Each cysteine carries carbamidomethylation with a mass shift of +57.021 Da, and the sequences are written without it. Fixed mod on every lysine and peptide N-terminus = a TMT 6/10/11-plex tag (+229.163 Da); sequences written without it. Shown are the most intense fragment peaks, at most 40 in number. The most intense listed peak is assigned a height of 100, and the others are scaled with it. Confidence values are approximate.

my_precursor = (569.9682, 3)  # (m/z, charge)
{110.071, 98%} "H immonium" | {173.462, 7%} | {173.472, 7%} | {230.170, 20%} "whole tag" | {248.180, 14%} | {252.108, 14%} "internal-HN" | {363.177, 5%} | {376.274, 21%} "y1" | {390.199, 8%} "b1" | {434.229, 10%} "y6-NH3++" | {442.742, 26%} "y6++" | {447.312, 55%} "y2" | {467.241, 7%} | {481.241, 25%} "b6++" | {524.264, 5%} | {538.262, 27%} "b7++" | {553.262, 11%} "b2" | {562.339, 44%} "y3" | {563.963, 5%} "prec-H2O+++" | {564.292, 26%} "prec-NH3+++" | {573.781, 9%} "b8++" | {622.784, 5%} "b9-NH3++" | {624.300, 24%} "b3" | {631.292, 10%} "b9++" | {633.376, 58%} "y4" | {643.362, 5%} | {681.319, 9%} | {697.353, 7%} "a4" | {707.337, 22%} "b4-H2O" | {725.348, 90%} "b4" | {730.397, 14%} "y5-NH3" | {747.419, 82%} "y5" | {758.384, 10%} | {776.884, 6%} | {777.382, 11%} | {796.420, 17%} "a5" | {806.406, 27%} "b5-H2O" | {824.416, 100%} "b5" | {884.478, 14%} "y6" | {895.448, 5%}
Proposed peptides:
#1 CYATVHNADAK (prob. 99%)
Molecular formula: C68[13C]8H120N18[15N]2O22S
Monoisotopic mass: 1706.8816 Da
Backbone bonds with an ion: 10 of 10
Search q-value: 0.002
Protein match: Band 7 domain-containing protein (CTHT_0019930, G0S372)
Position in protein: 437-447
Organism: Chaetomium thermophilum
Precursor neutral mass: 1706.883 Da

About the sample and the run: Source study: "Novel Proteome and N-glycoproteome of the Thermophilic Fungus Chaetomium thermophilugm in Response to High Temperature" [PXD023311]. organism=Thermochaetoides thermophila. Recorded for this sample: strain: CGMCC 3.17990; material: mycelium; medium: CCM medium; time: 3 days growth; temperature: 30, 50 and 55 °C mixed in one TMT set; fraction: 18. The digest was prepared with trypsin. MS/MS on Q Exactive Plus, fragmentation by HCD.